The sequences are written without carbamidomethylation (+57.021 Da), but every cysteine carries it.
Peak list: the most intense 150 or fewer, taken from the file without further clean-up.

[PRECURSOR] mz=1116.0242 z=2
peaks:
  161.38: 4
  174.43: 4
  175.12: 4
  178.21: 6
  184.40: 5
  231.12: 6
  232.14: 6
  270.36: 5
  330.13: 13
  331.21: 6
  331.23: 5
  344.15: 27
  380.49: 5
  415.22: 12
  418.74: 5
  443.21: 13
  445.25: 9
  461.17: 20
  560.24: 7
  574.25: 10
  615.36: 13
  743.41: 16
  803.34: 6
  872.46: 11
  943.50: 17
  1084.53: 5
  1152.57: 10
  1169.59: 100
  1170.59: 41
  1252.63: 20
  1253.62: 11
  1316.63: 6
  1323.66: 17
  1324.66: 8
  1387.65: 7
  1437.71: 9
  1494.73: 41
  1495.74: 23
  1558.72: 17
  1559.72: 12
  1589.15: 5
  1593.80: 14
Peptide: IDDVMVGNAM[Oxidation]PEAEQGLNVGR
Confidence: 0.99
Elemental formula: C91H151N27O34S2; Monoisotopic mass: 2230.0358 Da; Backbone bonds with an ion: 15 of 20; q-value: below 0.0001; Taxon: Flavobacterium johnsoniae
Peak labels: y1 = 175.12; y2 = 232.14; y3 = 331.21; y4 = 445.25; y6 = 615.36; y7 = 743.41; y8 = 872.46; y9 = 943.50; y11 = 1169.59; y12 = 1316.63; y13 = 1387.65; y15 = 1558.72; b3 = 344.15; b4 = 443.21; b5 = 574.25; y11-NH3 = 1152.57; y12-CH4SO = 1252.63; y13-CH4SO = 1323.66; y14-CH4SO = 1437.71; y15-CH4SO = 1494.73; y16-CH4SO = 1593.80; a4 = 415.22; int. VM = 231.12; int. DDV = 330.13; int. DDVM = 461.17; y11 M+1 = 1170.59; y12-CH4SO M+1 = 1253.62; y13-CH4SO M+1 = 1324.66; y15-CH4SO M+1 = 1495.74; y15 M+1 = 1559.72

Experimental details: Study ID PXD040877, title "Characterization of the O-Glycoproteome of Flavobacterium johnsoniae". The biological source of the sample is Flavobacterium johnsoniae UW101. Sample conditions: strain: UW101; extract: SDS-PAGE gel bands, trypsin digest. Digestion: trypsin. Mass spectrometer: Orbitrap Fusion Lumos.